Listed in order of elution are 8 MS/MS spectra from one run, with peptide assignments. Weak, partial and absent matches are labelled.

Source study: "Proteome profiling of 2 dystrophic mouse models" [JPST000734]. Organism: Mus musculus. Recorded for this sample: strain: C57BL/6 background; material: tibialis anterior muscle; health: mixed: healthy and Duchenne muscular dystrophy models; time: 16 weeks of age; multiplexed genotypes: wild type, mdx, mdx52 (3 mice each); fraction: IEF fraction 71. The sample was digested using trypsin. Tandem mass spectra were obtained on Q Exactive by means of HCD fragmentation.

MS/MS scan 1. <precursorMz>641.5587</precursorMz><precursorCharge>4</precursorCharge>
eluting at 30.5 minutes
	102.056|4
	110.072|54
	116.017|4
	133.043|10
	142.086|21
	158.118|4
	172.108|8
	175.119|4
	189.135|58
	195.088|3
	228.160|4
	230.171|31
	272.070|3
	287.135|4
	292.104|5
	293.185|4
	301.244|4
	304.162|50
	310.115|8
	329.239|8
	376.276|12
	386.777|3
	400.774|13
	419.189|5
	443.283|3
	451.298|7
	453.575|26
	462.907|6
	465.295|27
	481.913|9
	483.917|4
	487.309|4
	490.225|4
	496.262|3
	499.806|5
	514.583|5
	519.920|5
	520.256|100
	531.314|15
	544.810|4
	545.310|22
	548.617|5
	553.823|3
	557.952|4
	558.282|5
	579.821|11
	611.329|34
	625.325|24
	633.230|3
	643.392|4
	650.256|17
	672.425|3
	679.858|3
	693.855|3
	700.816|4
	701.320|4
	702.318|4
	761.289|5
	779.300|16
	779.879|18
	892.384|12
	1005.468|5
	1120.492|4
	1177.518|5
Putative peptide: [TMT6plex]-VNK[TMT6plex]EC[Carbamidomethyl]C[Carbamidomethyl]HGDLLEC[Carbamidomethyl]ADDR[Methyl]
Est. probability: 80%
Could also be: [TMT6plex]-VNK[TMT6plex]EC[Carbamidomethyl]C[Carbamidomethyl]HGDLLEC[Carbamidomethyl]ADD[Methyl]R (confidence 10%)
The doubt is over which residue is modified.
Species: Mus musculus
Interpreted peaks, taking the likeliest candidate:
  102.056 imm. E
  110.072 imm. H
  133.043 imm. C(cam)
  172.108 y1-NH3
  189.135 y1
  195.088 internal HG
  230.171 cleaved tag
  287.135 y2-NH3
  301.244 a1
  304.162 y2
  310.115 internal HGD
  329.239 b1
  400.774 b3^2
  419.189 y3
  443.283 b2
  462.907 b7^3
  465.295 b4^2
  481.913 b8^3
  487.309 internal K[TMT6plex]E
  490.225 y4
  520.256 b9^3
  545.310 b5^2
  557.952 b10^3
  558.282 b10^3 13C
  625.325 b6^2
  633.230 y5-NH3
  650.256 y5
  693.855 b7^2
  761.289 y6-H2O
  779.300 y6
  779.879 b9^2
  892.384 y7
  1005.468 y8
  1120.492 y9
  1177.518 y10

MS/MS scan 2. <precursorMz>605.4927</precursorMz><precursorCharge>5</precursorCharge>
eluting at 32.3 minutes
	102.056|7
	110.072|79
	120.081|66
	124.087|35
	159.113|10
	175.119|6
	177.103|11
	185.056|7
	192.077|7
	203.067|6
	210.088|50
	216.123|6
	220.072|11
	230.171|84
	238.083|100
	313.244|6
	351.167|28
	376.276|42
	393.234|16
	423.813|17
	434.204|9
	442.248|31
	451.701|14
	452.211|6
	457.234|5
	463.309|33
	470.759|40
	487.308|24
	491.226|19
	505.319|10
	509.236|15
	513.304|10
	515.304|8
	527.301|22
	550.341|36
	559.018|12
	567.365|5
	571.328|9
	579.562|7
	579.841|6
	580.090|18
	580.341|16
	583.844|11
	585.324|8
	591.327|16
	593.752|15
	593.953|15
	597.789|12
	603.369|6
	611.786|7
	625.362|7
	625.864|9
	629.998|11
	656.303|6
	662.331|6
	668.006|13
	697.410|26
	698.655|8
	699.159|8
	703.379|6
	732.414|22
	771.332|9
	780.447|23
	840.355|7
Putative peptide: [TMT6plex]-HITGFDSVDDESK[Succinyl]HSGHM[Oxidation]FSSK[TMT6plex] with an M+1 precursor
Est. probability: 35%
Could also be: other (confidence 65%)
Interpreted peaks:
  102.056 imm. E
  110.072 imm. H
  120.081 imm. F
  230.171 cleaved tag
  376.276 y1
  393.234 b5^2
  463.309 y2
  550.341 y3
  697.410 y4
  780.447 y5-CH4SO

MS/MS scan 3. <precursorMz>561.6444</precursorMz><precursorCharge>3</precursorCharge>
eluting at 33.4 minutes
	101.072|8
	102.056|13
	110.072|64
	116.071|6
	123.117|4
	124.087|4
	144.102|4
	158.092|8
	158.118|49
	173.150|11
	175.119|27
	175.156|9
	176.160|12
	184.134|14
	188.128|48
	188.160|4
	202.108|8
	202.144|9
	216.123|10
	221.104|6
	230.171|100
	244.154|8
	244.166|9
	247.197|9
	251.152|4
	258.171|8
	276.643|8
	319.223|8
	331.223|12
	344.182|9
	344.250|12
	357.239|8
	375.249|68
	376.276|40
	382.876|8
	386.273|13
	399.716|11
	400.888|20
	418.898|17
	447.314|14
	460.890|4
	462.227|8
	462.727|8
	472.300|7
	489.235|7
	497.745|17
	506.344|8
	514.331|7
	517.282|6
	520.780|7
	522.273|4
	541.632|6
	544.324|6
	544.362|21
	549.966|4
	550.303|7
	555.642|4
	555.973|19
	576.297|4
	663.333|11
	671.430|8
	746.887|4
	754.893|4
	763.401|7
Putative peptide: [TMT6plex]-RQELEAELAK[TMT6plex] + a calcium ion in place of two protons (+37.947 Da) (site open)
Est. probability: 90%
Species: Mus musculus
Interpreted peaks:
  101.072 imm. Q
  102.056 imm. E
  230.171 cleaved tag
  376.276 y1
  386.273 b1
  447.314 y2
  462.227 b5^2
  462.727 b5^2 13C
  489.235 b6-NH3^2
  497.745 b6^2
  514.331 b2
  520.780 y7^2
  555.642 precursor-H2O^3
  555.973 precursor-NH3^3
  576.297 y8-H2O^2
  671.430 y4-H2O

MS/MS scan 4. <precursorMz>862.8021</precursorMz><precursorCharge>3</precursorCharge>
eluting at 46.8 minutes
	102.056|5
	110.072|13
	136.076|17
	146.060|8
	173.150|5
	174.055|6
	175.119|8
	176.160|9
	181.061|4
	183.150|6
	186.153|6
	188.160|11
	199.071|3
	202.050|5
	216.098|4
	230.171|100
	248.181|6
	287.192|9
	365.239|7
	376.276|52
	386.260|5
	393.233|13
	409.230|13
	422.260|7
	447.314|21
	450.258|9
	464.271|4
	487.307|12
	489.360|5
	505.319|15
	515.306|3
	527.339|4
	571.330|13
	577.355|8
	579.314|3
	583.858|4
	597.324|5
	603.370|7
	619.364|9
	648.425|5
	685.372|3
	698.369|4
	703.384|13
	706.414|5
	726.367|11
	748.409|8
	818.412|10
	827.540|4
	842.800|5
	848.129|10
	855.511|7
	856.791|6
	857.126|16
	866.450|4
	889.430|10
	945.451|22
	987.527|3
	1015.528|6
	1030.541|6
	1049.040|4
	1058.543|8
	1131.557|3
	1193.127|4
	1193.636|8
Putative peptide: [TMT6plex]-GYFEYIEEDK[TMT6plex]YSRAK[TMT6plex] with an M+1 precursor
Est. probability: 60%
Could also be: [TMT6plex]-GYFEYIEEN[Deamidated]K[TMT6plex]YSRAK[TMT6plex] with an M+1 precursor (confidence 25%); other (confidence 15%)
Interpreted peaks, taking the likeliest candidate:
  102.056 imm. E
  136.076 imm. Y
  230.171 cleaved tag
  287.192 b1
  376.276 y1
  422.260 a2
  447.314 y2
  450.258 b2
  579.314 b3-H2O
  597.324 b3
  698.369 a4
  726.367 b4
  856.791 precursor-NH3^3
  857.126 precursor-NH3^3 13C
  889.430 b5
  1131.557 b7

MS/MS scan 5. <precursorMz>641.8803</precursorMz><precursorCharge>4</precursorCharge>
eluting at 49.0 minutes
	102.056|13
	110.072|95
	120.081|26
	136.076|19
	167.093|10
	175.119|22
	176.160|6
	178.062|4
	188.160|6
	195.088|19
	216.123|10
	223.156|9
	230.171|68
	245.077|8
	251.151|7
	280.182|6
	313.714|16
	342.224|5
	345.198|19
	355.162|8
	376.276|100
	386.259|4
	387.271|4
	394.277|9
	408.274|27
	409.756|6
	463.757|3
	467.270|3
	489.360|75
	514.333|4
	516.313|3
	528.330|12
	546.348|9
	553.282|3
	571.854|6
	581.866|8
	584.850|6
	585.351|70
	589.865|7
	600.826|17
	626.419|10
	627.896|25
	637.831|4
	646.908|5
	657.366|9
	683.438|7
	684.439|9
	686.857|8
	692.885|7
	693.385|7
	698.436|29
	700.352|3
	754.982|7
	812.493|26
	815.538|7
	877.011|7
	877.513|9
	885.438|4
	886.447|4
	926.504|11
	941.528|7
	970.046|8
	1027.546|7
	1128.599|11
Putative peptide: [TMT6plex]-DLK[TMT6plex]PE[Methyl]NILLDEEGHIK[TMT6plex]
Est. probability: 90%
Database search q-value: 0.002
Interpreted peaks:
  102.056 imm. E
  110.072 imm. H
  167.093 internal GH-CO
  195.088 internal GH
  223.156 internal HI-CO
  230.171 cleaved tag
  245.077 internal DE
  251.151 internal HI
  313.714 y3^2
  342.224 y4^2
  345.198 b1
  355.162 internal PE[Methyl]N
  376.276 y1
  408.274 b3^2
  489.360 y2
  528.330 b5^2
  585.351 b6^2
  626.419 y3
  683.438 y4
  698.436 b8^2
  754.982 b9^2
  815.538 b3
  877.011 b11^2
  877.513 b11^2 13C
  941.528 y6
  970.046 b13^2

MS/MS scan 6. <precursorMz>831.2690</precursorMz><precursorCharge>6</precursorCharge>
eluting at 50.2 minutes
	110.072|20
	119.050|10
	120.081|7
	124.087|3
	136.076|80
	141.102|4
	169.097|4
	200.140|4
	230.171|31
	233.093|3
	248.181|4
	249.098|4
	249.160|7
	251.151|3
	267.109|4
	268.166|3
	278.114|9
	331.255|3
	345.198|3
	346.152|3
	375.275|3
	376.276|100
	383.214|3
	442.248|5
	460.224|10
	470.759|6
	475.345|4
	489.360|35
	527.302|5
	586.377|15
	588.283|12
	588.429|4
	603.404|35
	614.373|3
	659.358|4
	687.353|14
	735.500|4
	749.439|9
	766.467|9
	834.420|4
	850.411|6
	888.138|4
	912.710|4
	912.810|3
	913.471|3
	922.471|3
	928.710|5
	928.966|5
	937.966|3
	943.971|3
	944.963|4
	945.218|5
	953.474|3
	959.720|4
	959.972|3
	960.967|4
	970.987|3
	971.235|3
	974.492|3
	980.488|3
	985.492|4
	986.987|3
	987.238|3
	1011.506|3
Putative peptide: [TMT6plex]-DDQVYPMNPPK[TMT6plex]YDK[TMT6plex]IEDM[Oxidation]AMMTHLHEPAVLYNLK[TMT6plex] with an M+3 precursor
Est. probability: 20%
Could also be: [TMT6plex]-DDQVYPMNPPK[TMT6plex]YDK[TMT6plex]IEDMAM[Oxidation]MTHLHEPAVLYNLK[TMT6plex] with an M+3 precursor (confidence 20%); [TMT6plex]-DDQVYPMNPPK[TMT6plex]YDK[TMT6plex]IEDMAMM[Oxidation]THLHEPAVLYNLK[TMT6plex] with an M+3 precursor (confidence 20%); [TMT6plex]-DDQVYPM[Oxidation]NPPK[TMT6plex]YDK[TMT6plex]IEDMAMMTHLHEPAVLYNLK[TMT6plex] with an M+3 precursor (confidence 15%); other (confidence 25%)
The doubt is over which residue is modified.
Interpreted peaks, taking the likeliest candidate:
  110.072 imm. H
  136.076 imm. Y
  141.102 internal PA-CO
  169.097 internal PA
  230.171 cleaved tag
  249.098 internal HE-H2O
  251.151 internal HL
  267.109 internal HE
  268.166 internal PAV
  278.114 internal YN
  345.198 b1
  376.276 y1
  460.224 b2
  489.360 y2
  586.377 y3-NH3
  588.283 b3
  603.404 y3
  659.358 a4
  687.353 b4
  749.439 y4-NH3
  766.467 y4
  850.411 b5
  912.810 b17^3
  1011.506 b13^2

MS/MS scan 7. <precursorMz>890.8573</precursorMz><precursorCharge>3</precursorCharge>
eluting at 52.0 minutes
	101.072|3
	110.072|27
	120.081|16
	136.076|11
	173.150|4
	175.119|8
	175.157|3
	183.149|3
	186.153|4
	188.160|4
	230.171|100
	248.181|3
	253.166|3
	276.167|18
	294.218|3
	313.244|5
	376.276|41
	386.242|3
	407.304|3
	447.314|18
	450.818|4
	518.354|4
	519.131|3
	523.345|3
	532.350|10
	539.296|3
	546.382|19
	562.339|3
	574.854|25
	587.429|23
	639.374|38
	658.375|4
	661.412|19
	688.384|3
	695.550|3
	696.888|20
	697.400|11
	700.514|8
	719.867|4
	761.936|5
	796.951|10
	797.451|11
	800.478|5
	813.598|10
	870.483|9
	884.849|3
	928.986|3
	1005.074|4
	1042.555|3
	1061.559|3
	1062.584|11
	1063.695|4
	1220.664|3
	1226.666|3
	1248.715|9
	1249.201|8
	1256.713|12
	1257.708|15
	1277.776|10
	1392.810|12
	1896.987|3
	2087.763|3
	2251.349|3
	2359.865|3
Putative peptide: [TMT6plex]-K[TMT6plex]LLSYVDDEAFIRDVAK[TMT6plex] with an M+1 precursor
Est. probability: 99%
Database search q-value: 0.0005
Interpreted peaks:
  120.081 imm. F
  136.076 imm. Y
  230.171 cleaved tag
  294.218 b1^2
  376.276 y1
  407.304 b3^2
  447.314 y2
  450.818 b4^2
  523.345 b5-H2O^2
  532.350 b5^2
  546.382 y3
  574.854 y8^2
  587.429 b1
  639.374 y9^2
  661.412 y4
  696.888 y10^2
  700.514 b2
  796.951 b10^2
  797.451 b10^2 13C
  800.478 y5-NH3
  813.598 b3
  870.483 b11^2
  884.849 precursor-NH3^3
  928.986 y14^2
  1005.074 b13^2
  1062.584 b14^2
  1063.695 b5
  1277.776 b7
  1392.810 b8

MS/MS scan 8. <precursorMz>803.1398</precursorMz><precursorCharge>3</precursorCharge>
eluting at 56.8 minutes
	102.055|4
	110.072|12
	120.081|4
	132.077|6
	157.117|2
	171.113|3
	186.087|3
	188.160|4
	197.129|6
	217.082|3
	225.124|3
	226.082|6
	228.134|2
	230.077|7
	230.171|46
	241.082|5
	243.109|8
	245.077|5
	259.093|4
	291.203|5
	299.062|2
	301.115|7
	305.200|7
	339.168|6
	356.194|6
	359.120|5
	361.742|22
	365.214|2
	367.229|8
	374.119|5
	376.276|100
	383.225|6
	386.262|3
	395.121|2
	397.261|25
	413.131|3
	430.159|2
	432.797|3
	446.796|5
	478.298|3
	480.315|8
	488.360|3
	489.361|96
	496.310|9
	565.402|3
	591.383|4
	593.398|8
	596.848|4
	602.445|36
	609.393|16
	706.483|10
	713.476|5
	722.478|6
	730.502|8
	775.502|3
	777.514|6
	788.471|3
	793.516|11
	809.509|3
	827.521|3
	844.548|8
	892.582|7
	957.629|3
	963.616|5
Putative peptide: [TMT6plex]-H[Oxidation]ILLAVANDEELNQLLK[TMT6plex]
Est. probability: 75%
Could also be: other (confidence 25%)
Interpreted peaks:
  102.055 imm. E
  110.072 imm. H
  171.113 internal AV
  186.087 internal AN
  217.082 internal DE-CO
  228.134 internal LN
  230.077 internal ND
  230.171 cleaved tag
  241.082 internal EE-H2O
  243.109 internal NQ
  245.077 internal DE
  259.093 internal EE
  301.115 internal AND
  305.200 b3^2
  356.194 internal LNQ
  359.120 internal NDE
  361.742 b4^2
  374.119 internal DEE
  376.276 y1
  383.225 b1
  397.261 b5^2
  430.159 internal ANDE
  446.796 b6^2
  478.298 b2-H2O
  489.361 y2
  496.310 b2
  591.383 b3-H2O
  596.848 b9^2
  602.445 y3
  609.393 b3
  713.476 y4-NH3
  722.478 b4
  730.502 y4
  775.502 b5-H2O
  793.516 b5
  827.521 y5-NH3
  844.548 y5
  892.582 b6
  957.629 y6
  963.616 b7